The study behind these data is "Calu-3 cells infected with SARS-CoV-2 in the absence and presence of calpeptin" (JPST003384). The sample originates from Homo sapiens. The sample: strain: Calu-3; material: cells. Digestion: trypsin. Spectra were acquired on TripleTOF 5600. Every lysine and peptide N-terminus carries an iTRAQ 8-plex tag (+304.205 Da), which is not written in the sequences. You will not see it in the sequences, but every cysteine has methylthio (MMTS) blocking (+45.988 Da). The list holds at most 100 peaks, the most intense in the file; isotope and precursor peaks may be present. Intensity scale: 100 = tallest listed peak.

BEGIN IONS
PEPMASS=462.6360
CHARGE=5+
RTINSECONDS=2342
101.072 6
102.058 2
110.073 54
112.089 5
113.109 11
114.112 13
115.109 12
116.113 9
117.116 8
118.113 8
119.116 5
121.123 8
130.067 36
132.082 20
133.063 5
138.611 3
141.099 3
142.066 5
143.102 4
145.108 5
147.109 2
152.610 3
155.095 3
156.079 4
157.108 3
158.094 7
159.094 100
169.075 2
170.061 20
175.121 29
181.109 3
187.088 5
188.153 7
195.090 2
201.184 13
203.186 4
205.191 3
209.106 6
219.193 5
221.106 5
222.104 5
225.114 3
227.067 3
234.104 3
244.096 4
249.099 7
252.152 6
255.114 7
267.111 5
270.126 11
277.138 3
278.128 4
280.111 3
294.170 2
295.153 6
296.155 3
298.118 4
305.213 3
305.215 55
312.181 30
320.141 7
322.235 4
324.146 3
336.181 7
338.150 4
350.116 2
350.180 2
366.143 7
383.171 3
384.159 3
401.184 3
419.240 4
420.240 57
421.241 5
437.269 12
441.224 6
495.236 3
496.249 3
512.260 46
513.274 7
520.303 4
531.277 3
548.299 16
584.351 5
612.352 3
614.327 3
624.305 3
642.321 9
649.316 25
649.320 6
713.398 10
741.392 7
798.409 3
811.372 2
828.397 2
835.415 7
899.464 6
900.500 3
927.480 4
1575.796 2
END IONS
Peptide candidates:
* DQWEDRIQVWHAEHR 99%
Bond coverage: 9 of 14; Source protein: Ezrin (EZR, P15311); Protein positions: 166-180
Fragment annotation:
175.121,y1
312.181,y2
441.224,y3
512.260,y4
649.316,y5
835.415,y6
1575.796,y12
420.240,b1
548.299,b2
899.464,b11^2
157.108,y1-H2O
158.094,y1-NH3
294.170,y2-H2O
295.153,y2-NH3
495.236,y4-NH3
531.277,b2-NH3
520.303,a2
181.109,internal HA-CO
209.106,internal HA
249.099,internal EH-H2O
267.111,internal EH
296.155,internal WH-CO
324.146,internal WH
338.150,internal HAE
383.171,internal EDR-H2O
401.184,internal EDR
101.072,immonium Q
110.073,immonium H
112.089,immonium R-NH3
159.094,immonium W
305.215,whole tag
113.109,reporter ion
114.112,reporter ion
115.109,reporter ion
116.113,reporter ion
117.116,reporter ion
118.113,reporter ion
119.116,reporter ion
421.241,b1 isotope